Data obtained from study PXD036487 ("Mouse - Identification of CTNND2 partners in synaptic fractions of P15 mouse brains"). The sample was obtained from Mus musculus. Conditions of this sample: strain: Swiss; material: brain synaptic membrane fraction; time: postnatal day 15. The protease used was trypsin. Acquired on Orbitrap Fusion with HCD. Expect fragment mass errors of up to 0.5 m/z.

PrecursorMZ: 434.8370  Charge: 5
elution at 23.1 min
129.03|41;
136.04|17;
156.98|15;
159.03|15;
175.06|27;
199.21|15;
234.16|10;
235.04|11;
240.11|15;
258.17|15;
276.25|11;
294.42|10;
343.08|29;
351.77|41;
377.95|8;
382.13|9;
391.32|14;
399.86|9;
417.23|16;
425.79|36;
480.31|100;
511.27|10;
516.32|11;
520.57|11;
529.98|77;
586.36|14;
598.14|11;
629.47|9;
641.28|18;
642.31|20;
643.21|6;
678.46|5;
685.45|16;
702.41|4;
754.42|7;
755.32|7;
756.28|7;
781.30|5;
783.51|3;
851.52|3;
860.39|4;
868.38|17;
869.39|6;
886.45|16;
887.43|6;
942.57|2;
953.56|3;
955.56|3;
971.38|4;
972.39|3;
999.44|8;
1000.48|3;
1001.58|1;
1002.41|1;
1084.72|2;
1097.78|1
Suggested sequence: QDGRGTPSSLLVSAVPHHRR
P(correct): 99%
PTMs: none; Formula: C91H152N34O28; Intensity explained: 48%; Protein: Myotubularin-related protein 5 (Sbf1, Q6ZPE2); Neutral mass: 2169.149 Da; Stretches of unproven order: Q1-S9, S13-V15, P16-R19
Fragment ions: 175.06: y1, 351.77: y5++, 391.32: y10+++ or b8-H2O++, 480.31: y8++, 529.98: y9++, 586.36: y10++, 598.14: b6-NH3 or b12-NH3++, 641.28: b13-NH3++ or b13-H2O++, 685.45: b14++ or y5-NH3, 702.41: y5, 781.30: b8-H2O, 868.38: b9-H2O, 886.45: b9, 887.43: b9 iso1, 942.57: y8-NH3, 999.44: b10, 1000.48: b10 iso1